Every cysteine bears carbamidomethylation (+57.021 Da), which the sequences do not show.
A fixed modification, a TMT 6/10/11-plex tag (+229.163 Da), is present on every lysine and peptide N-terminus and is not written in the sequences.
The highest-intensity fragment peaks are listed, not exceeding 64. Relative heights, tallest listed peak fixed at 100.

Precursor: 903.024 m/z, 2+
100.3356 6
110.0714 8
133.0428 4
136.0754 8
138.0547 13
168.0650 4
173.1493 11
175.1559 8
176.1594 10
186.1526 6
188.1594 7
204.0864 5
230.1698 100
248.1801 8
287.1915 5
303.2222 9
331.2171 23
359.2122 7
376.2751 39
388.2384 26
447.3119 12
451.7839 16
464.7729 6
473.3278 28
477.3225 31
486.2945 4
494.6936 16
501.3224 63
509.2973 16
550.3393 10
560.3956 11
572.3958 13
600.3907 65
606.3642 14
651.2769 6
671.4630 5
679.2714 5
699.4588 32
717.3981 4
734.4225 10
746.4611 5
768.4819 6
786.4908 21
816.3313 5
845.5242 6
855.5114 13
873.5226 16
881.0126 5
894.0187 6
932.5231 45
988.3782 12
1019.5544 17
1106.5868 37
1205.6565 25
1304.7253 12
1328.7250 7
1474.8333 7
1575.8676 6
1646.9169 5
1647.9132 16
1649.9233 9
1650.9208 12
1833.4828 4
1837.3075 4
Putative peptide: TGLVVSSPTQETK
Assignment confidence: 0.99
Mods: only the fixed ones; Chemical formula: C73[13C]8H139N17[15N]2O26; Intensity explained: 70%; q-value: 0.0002; From protein: Transmembrane protein 19 (Tmem19, Q91W52); Organism: Mus musculus; Residues whose order the peaks leave open: P8-T9
Interpreted peaks: 230.1698 [intact tag], 303.2222 [a(1)], 331.2171 [b(1)], 376.2751 [y(1)], 388.2384 [b(2)], 473.3278 [a(3)], 477.3225 [y(2)], 501.3224 [b(3)], 572.3958 [a(4)], 600.3907 [b(4)], 606.3642 [y(3)], 671.4630 [a(5)], 699.4588 [b(5)], 717.3981 [y(4)-NH3], 734.4225 [y(4)], 768.4819 [b(6)-H2O], 786.4908 [b(6)], 845.5242 [a(7)], 855.5114 [b(7)-H2O], 873.5226 [b(7)], 894.0187 [parent-H2O^2+], 932.5231 [y(6)], 1019.5544 [y(7)], 1106.5868 [y(8)], 1205.6565 [y(9)], 1304.7253 [y(10)], 1328.7250 [b(11)], 1474.8333 [y(12)]

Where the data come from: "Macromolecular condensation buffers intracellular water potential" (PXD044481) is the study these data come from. Material from Mus musculus was analysed. Experimental condition: material: primary lung fibroblasts; tmt channels: control, hypoosmotic, hyperosmotic, low temperature, high temperature (duplicates) mixed in one run. Proteins were proteolysed with trypsin. The instrument in this experiment was Q Exactive; ions were fragmented by HCD.